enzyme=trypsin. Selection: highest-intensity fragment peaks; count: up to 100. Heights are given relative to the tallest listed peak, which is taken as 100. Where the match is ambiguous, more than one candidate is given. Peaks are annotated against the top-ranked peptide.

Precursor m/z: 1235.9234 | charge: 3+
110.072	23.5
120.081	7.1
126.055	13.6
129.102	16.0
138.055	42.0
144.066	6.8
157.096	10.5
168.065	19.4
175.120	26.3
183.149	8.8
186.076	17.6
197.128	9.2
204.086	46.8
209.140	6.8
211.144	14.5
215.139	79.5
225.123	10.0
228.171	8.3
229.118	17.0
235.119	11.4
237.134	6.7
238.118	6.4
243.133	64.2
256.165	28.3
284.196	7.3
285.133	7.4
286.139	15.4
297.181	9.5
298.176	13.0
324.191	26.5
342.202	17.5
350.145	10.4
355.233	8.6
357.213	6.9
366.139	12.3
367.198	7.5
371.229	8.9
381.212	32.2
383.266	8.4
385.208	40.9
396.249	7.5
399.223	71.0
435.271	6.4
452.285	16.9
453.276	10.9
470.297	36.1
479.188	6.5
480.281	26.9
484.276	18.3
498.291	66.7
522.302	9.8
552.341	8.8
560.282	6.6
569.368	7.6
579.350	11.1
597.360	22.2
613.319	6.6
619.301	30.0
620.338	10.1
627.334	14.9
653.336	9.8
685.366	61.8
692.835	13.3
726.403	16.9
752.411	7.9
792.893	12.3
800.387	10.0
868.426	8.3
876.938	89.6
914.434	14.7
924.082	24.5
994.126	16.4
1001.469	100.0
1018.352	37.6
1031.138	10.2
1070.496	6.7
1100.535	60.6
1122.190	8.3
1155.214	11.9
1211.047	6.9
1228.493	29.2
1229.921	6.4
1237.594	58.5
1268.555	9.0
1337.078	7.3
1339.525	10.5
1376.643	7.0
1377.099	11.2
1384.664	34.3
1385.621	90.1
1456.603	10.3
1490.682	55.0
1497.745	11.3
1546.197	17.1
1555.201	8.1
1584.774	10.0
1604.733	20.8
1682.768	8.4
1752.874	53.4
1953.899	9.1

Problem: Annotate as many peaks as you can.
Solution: y1 +R = 175.12, y3 +FI = 435.27, y4 +S = 522.30, y5 +Y = 685.37, y6 +D = 800.39, y7 +N = 914.43, y8 +S = 1001.47, y9 +V = 1100.54, y10 +H = 1237.59, y10^2 = 619.30, y11 +F = 1384.66, y11^2 = 692.84, y12 +L = 1497.75, y13 +S = 1584.77, y13^2 = 792.89, y15 +PA = 1752.87, y15^2 = 876.94, y20^2 = 1211.05, y21^2 +D = 1268.56, y22^2 +H = 1337.08, y23^2 +P = 1385.62, y25^2 +PL = 1490.68, y26^2 +E = 1555.20, y27^2 +V = 1604.73, y29^2 +GV = 1682.77, y29^3 = 1122.19, y30^3 +V = 1155.21, b2 +EI = 243.13, b3 +V = 342.20, b4 +G = 399.22, b5 +V = 498.29, b6 +V = 597.36, b7 +E = 726.40, b17 = 1953.90, y15-17^2 = 868.43, y23-17^2 = 1377.10, y26-18^2 = 1546.20, b2-18 = 225.12, b3-18 = 324.19, b4-18 = 381.21, b5-18 = 480.28, b6-18 = 579.35, a2 = 215.14, a4 = 371.23, a5 = 470.30, a6 = 569.37, precursor-18^3 = 1229.92, VG-28 internal = 129.10, VG internal = 157.10, PL-28 internal = 183.15, HV-28 internal = 209.14, PL internal = 211.14, VE internal = 229.12, PH internal = 235.12, HV internal = 237.13, VGV internal = 256.17, FH internal = 285.13, PHD internal = 350.15, VGVV internal = 355.23, GVVE internal = 385.21, PHDE internal = 479.19, PLPHD internal = 560.28, PASLFH internal = 653.34, Imm-H = 110.07, Imm-F = 120.08

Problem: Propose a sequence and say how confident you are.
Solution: {"EIVGVVEPLPHDETYC[Carbamidomethyl]DPASLFHVSNDYSFIR": "secure, 99%"}